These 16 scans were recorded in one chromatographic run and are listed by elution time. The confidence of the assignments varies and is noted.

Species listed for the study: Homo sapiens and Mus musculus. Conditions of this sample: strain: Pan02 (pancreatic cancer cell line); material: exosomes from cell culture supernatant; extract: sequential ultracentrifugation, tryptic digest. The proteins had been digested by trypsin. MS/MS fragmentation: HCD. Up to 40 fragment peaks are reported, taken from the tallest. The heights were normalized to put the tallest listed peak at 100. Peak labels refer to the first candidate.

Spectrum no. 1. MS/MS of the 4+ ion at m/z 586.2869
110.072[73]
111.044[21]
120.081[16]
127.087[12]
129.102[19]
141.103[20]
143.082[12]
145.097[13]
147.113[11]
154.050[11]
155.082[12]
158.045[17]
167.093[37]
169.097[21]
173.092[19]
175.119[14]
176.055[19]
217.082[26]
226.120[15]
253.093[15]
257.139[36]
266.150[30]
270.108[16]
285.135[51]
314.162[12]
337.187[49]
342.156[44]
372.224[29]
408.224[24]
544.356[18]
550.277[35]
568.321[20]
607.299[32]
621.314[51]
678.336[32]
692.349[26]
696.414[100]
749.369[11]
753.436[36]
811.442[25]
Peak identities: nothing assigned
Putative IDs: unassigned

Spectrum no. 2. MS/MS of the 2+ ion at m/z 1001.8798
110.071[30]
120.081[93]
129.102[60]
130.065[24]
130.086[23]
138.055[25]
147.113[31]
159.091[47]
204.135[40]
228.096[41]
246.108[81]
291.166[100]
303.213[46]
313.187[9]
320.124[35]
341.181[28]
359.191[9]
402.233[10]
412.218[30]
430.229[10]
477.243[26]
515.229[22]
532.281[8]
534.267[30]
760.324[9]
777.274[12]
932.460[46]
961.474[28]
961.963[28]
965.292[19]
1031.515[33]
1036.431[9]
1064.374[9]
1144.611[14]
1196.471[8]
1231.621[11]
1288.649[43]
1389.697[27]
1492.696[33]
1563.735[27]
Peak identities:
ion	m/z
imm H	110.071
imm F	120.081
y1-H2O	129.102
y1-NH3	130.086
y1	147.113
imm W	159.091
y2	204.135
y3	291.166
b3	320.124
y4	477.243
y5	534.267
y7-NH3	760.324
b8	965.292
b9	1064.374
y10	1196.471
Putative IDs: {"GDFMC(cam)GHC(cam)VC(cam)NEGWSGK with an M+2 precursor": "99%"}
Mods: carbamidomethylation on C5, carbamidomethylation on C8 and carbamidomethylation on C10; Molecular formula: C81H117N25O27S4; Monoisotopic mass: 1999.7434 Da; Matched intensity: 46%

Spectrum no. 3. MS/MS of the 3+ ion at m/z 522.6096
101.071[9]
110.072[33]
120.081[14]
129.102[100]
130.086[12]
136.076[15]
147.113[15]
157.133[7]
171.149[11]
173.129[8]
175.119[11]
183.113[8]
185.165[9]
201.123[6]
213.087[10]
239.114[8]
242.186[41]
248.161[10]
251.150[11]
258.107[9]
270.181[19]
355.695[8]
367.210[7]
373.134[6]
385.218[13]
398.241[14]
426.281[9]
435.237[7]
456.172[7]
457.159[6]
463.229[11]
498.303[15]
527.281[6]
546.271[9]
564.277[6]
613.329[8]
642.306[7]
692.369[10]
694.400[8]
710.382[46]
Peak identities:
ion	m/z
imm Q	101.071
imm H	110.072
a1	129.102
y1-NH3	130.086
y1	147.113
PD internal	213.087
HT internal	239.114
a2	242.186
y2	248.161
LH internal	251.150
QE internal	258.107
b2	270.181
y6^2	355.695
y3-H2O	367.210
QED internal	373.134
y3	385.218
b3	398.241
PDLH internal	463.229
y4	498.303
b4	527.281
PDLHT internal	564.277
y5	613.329
b5	642.306
y6-H2O	692.369
y6	710.382
Putative IDs: {"(cam)-VLQEDTLPDLHTK": "75%"}

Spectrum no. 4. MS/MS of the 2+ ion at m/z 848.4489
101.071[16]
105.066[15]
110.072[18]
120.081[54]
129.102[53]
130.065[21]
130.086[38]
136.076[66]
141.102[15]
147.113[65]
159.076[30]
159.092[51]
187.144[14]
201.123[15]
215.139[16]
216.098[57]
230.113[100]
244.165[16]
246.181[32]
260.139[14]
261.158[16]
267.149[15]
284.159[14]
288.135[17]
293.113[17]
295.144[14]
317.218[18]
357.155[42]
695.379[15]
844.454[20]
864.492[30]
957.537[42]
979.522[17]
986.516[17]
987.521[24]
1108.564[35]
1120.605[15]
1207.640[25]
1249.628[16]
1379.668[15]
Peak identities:
ion	m/z
y1-H2O	129.102
y1-NH3	130.086
imm Y	136.076
y1	147.113
imm W	159.092
b3-H2O	357.155
y7	864.492
y8	979.522
y9	1108.564
y10	1207.640
Putative IDs: {"WSTLVEDYGVELRK with an M+1 precursor": "85%"}
Mods: none; Molecular formula: C77H119N19O24; Monoisotopic mass: 1693.8675 Da; Matched intensity: 37%

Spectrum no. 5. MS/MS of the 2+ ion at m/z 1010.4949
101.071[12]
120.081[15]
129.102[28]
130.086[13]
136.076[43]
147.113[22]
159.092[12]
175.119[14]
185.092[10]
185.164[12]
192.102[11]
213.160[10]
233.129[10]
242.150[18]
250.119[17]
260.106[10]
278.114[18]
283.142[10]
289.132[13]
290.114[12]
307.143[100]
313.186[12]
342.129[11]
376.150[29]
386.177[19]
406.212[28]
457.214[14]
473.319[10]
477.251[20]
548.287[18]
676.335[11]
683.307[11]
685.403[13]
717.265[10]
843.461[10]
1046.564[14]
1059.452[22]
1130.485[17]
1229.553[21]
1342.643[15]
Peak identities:
ion	m/z
imm Q	101.071
imm F	120.081
y1-H2O	129.102
y1-NH3	130.086
y1	147.113
VL-CO internal	185.164
VL internal	213.160
LQ internal	242.150
VC(cam) internal	260.106
y2-H2O	289.132
y2-NH3	290.114
y2	307.143
LQA internal	313.186
b3	386.177
y3	406.212
b4	457.214
y4	477.251
y5	548.287
y6	676.335
b6	683.307
b10	1059.452
b11	1130.485
b12	1229.553
b13	1342.643
Putative IDs: {"NRDAPEGGFDAVLQAAVC(cam)K with an M+2 precursor": "99%"}
Mods: carbamidomethylation on C18; Molecular formula: C85H136N26O29S; Monoisotopic mass: 2016.9687 Da; Matched intensity: 66%

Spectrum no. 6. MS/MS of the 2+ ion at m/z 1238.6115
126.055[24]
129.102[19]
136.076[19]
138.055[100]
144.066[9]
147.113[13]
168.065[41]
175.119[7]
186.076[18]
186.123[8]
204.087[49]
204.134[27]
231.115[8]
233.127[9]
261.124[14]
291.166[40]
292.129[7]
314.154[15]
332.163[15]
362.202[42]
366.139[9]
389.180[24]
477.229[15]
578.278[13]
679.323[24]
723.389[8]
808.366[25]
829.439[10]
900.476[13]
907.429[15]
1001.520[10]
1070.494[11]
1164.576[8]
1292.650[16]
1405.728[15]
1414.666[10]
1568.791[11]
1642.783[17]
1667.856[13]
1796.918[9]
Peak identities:
ion	m/z
y1-H2O	129.102
imm Y	136.076
y1	147.113
y2-H2O	186.123
y2	204.134
y3	291.166
YQ internal	292.129
y4	362.202
y5	477.229
y6	578.278
y7	679.323
y8	808.366
b7	829.439
b8	900.476
y9	907.429
b9	1001.520
y10	1070.494
b10	1164.576
b11	1292.650
b12	1405.728
b13	1568.791
b14	1667.856
b15	1796.918
Putative IDs: {"TLDRETIATYQLYVETTDASGK with an M+1 precursor": "99%"}
Mods: none; Molecular formula: C107H171N27O40; Monoisotopic mass: 2474.2177 Da; Matched intensity: 50%

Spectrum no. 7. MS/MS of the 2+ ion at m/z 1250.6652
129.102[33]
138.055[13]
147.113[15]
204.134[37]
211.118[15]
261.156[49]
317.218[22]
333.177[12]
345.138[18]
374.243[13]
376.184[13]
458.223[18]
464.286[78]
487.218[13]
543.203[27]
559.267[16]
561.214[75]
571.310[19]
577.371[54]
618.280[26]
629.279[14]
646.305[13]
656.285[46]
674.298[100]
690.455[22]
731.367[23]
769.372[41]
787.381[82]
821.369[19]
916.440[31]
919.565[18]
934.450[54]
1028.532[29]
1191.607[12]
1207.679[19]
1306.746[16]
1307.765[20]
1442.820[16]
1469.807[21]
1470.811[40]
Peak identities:
ion	m/z
y1-H2O	129.102
y1	147.113
b2-NH3	211.118
y2	261.156
y3	376.184
y4-NH3	487.218
y5	618.280
y6	731.367
y9	1028.532
y10	1191.607
b12	1207.679
b13	1306.746
b14	1469.807
b14 13C	1470.811
Putative IDs: {"ARPVVTVNAGLEVYPSILNQDNK with an M+3 precursor": "90%"}
Mods: none; Molecular formula: C110H181N31O35; Monoisotopic mass: 2496.3336 Da; Matched intensity: 27%

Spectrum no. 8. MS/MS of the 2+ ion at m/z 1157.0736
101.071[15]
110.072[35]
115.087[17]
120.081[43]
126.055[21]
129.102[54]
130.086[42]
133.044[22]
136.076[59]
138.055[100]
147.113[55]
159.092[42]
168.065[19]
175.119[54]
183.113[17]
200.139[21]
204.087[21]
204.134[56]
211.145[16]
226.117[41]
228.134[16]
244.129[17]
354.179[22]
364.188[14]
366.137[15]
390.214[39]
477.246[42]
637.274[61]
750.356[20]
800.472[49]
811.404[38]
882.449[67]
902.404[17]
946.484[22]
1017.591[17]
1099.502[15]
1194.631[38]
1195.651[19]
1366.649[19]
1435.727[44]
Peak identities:
ion	m/z
imm F	120.081
y1-H2O	129.102
y1-NH3	130.086
imm C(cam)	133.044
imm Y	136.076
y1	147.113
imm W	159.092
y2	204.134
PI internal	211.145
y3	390.214
y4	477.246
y5	637.274
y6	750.356
b7	811.404
b8	882.449
y8	946.484
b12	1366.649
Putative IDs: {"YRSVSAFAPIC(cam)NPVLC(cam)SWGK with an M+1 precursor": "90%"}
Mods: carbamidomethylation on C11 and carbamidomethylation on C16; Molecular formula: C104H158N28O28S2; Monoisotopic mass: 2311.1242 Da; Matched intensity: 52%

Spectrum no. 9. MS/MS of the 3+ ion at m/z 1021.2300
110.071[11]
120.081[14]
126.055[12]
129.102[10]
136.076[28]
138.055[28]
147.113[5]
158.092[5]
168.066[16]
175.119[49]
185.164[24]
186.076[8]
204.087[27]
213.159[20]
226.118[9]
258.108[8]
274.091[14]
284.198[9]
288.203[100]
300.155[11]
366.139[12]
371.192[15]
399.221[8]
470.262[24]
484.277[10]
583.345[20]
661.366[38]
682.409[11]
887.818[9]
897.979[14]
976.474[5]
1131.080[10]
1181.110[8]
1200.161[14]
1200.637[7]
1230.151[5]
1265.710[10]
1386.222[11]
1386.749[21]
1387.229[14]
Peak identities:
ion	m/z
imm F	120.081
y1-NH3	158.092
y1	175.119
a2	185.164
b2	213.159
ADA internal	258.108
b3	284.198
y2	288.203
LAD internal	300.155
LADA internal	371.192
b4	399.221
b5	470.262
b6	583.345
y5	661.366
b7	682.409
y8	976.474
y21-NH3^2	1131.080
y23-NH3^2	1230.151
b13	1265.710
b27^2	1386.222
Putative IDs: {"VLADALVVGPSSRPPPGLSLREGEPFELR with an M+3 precursor": "90%"}
Mods: none; Molecular formula: C137H224N38O41; Monoisotopic mass: 3057.6611 Da; Matched intensity: 59%

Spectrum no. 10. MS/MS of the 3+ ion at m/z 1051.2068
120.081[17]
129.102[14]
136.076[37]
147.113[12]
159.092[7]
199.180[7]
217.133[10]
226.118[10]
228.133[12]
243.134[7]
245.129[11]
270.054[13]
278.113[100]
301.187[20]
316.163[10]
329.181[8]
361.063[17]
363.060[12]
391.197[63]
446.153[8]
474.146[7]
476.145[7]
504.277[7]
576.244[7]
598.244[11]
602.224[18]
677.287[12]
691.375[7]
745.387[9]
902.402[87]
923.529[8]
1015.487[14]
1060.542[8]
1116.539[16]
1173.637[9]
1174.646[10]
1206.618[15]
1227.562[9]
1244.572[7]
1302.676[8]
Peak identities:
ion	m/z
imm F	120.081
y1-H2O	129.102
imm Y	136.076
y1	147.113
FP-CO internal	217.133
PQ internal	226.118
NI internal	228.133
LE internal	243.134
FP internal	245.129
b2	278.113
y3	301.187
PFA internal	316.163
VQT internal	329.181
b3	391.197
b4	504.277
y5	576.244
PQTC(cam)D internal	602.224
y6	677.287
PKKDEF internal	745.387
y8	902.402
y9	1015.487
y10	1116.539
y11-NH3	1227.562
Putative IDs: {"YNILPKKDEFPFALEVQTLPQTC(cam)DGPK with an M+3 precursor": "90%"}
Mods: carbamidomethylation on C23; Molecular formula: C144H222N34O43S; Monoisotopic mass: 3147.5951 Da; Matched intensity: 76%

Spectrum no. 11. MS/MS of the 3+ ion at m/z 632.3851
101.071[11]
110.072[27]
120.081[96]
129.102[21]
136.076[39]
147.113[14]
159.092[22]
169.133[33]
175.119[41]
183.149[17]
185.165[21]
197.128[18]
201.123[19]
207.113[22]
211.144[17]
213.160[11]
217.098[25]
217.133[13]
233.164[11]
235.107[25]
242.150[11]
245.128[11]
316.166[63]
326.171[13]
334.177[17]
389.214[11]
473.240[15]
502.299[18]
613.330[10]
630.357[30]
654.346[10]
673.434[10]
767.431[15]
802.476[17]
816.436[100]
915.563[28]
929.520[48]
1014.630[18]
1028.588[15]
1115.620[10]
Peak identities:
ion	m/z
imm Q	101.071
y1-H2O	129.102
y1	147.113
a2	183.149
b2	211.144
y5	673.434
b7	767.431
y6	802.476
y7	915.563
y8	1014.630
Putative IDs: {"LPVESIQIVLEELRKK with an M+1 precursor": "90%"}
Mods: none; Molecular formula: C86H152N22O25; Monoisotopic mass: 1893.1299 Da; Matched intensity: 17%

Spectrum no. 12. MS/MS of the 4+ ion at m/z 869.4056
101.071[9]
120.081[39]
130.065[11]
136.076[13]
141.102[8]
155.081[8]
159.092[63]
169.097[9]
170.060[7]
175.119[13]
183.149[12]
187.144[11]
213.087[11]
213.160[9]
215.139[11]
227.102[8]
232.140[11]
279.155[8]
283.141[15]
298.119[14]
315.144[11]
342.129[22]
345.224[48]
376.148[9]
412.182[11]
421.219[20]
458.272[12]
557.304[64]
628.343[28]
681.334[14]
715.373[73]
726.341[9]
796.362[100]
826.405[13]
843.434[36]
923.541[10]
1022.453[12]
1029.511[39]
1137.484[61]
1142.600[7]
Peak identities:
ion	m/z
imm Q	101.071
imm F	120.081
imm Y	136.076
AP-CO internal	141.102
imm W	159.092
AP internal	169.097
y1	175.119
DP internal	213.087
PE internal	227.102
y2	232.140
y5^2	279.155
WQ internal	315.144
DPE internal	342.129
y3	345.224
PYD internal	376.148
b3	421.219
y5	557.304
y6	628.343
b5	681.334
y7	715.373
b6	796.362
y8-NH3	826.405
y8	843.434
b8	1022.453
y9	1029.511
b9	1137.484
y10	1142.600
Putative IDs: {"RYTPYDPEDP(ox)GQETNVSMSFIWQSAPDIGR with an M+2 precursor": "45%", "RYTPYDPEDPGQETNVSM(ox)SFIWQSAPDIGR with an M+2 precursor": "40%"}

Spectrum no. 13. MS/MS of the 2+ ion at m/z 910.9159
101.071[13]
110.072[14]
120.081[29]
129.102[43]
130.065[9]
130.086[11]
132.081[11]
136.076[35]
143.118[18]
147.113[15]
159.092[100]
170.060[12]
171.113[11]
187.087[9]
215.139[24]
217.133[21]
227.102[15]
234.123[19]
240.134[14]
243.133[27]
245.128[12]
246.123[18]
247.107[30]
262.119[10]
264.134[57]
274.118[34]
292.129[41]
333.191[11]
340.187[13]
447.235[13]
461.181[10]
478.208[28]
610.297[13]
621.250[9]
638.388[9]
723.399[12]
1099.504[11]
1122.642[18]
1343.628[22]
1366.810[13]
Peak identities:
ion	m/z
a1	101.071
imm F	120.081
y1-H2O	129.102
y1-NH3	130.086
imm Y	136.076
y1	147.113
imm W	159.092
PF-CO internal	217.133
PF internal	245.128
a2	264.134
b2-H2O	274.118
b2	292.129
y2	333.191
y3	447.235
b3-NH3	461.181
b3	478.208
y4	610.297
PFSSSD internal	621.250
y9	1099.504
y11	1343.628
Putative IDs: {"QYWPFSSSDLYNWK": "99%"}
Mods: none; Molecular formula: C88H113N19O24; Monoisotopic mass: 1819.8206 Da; Matched intensity: 63%

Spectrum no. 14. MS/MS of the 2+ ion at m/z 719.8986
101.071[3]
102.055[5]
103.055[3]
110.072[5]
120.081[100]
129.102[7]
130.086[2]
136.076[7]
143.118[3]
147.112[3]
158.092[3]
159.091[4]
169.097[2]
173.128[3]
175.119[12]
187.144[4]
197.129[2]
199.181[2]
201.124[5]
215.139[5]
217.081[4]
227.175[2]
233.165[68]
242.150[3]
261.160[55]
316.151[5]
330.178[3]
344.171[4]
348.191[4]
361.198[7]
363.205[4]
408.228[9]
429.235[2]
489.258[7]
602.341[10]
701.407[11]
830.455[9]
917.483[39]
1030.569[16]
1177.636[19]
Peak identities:
ion	m/z
imm Q	101.071
imm E	102.055
imm F	120.081
y1-NH3	158.092
imm W	159.091
LS-CO internal	173.128
y1	175.119
LS internal	201.124
SE internal	217.081
a2	233.165
LQ internal	242.150
b2	261.160
SEV internal	316.151
y2-NH3	344.171
FLS internal	348.191
y2	361.198
b3	408.228
LSEV internal	429.235
y3	489.258
y4	602.341
y5	701.407
y6	830.455
y7	917.483
y8	1030.569
y9	1177.636
Putative IDs: {"FLFLSEVLQWR with an M+1 precursor": "99%"}
Mods: none; Molecular formula: C71H104N16O16; Monoisotopic mass: 1436.7816 Da; Matched intensity: 88%

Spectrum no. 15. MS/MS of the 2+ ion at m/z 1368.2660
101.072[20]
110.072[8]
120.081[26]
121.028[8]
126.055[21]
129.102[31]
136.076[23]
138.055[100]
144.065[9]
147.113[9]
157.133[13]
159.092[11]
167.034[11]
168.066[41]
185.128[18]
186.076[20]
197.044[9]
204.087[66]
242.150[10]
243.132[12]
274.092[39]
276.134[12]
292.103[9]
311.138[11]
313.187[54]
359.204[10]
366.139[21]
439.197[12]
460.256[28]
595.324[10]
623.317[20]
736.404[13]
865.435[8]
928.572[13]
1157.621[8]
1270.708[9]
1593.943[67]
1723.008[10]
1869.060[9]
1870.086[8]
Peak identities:
ion	m/z
imm Q	101.072
imm F	120.081
imm Y	136.076
a2	157.133
b2	185.128
b3	313.187
y3	359.204
QFY internal	439.197
b4	460.256
a5	595.324
b5	623.317
b6	736.404
b7	865.435
y8	928.572
y10	1157.621
y11	1270.708
y14	1593.943
Putative IDs: {"AIQFYLEFKPLLLNDLLMVLSPR with an M+2 precursor": "85%"}
Mods: none; Molecular formula: C131H209N29O32S; Monoisotopic mass: 2732.5339 Da; Matched intensity: 42%

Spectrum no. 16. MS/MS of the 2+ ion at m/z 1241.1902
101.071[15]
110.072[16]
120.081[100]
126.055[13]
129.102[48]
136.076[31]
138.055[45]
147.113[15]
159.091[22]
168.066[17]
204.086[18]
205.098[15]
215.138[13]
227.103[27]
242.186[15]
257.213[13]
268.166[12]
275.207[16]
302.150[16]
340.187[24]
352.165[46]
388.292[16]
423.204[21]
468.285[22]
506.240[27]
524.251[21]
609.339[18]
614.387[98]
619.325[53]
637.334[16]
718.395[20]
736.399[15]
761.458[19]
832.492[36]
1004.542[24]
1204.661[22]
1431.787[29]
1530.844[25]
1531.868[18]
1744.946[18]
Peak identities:
ion	m/z
imm Q	101.071
imm F	120.081
y1-H2O	129.102
y1	147.113
b2	205.098
TL internal	215.138
PE internal	227.103
LK internal	242.186
y2	275.207
PEL internal	340.187
b3	352.165
y3	388.292
b4	423.204
PELK internal	468.285
b5-H2O	506.240
b5	524.251
a6	609.339
y5	614.387
b6-H2O	619.325
b6	637.334
b7-H2O	718.395
b7	736.399
y6	761.458
y7	832.492
y9	1004.542
y11	1204.661
y13	1431.787
y14	1530.844
y16	1744.946
Putative IDs: {"GFFATLVDVVVQSLGDAFPELKK with an M+1 precursor": "90%"}
Mods: none; Molecular formula: C117H182N26O33; Monoisotopic mass: 2479.3363 Da; Matched intensity: 79%